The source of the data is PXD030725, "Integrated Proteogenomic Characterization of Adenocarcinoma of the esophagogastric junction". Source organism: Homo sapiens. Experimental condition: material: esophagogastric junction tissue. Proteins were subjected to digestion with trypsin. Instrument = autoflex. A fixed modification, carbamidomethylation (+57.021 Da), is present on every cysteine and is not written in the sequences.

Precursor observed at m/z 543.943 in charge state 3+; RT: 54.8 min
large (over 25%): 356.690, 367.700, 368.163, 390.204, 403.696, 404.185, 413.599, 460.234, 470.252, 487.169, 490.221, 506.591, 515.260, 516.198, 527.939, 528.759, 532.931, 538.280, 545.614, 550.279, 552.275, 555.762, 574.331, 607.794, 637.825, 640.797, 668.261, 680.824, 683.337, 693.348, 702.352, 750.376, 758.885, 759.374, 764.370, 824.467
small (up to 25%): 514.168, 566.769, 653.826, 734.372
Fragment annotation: -
Top hit: no confident match
Precursor neutral mass: 1628.807 Da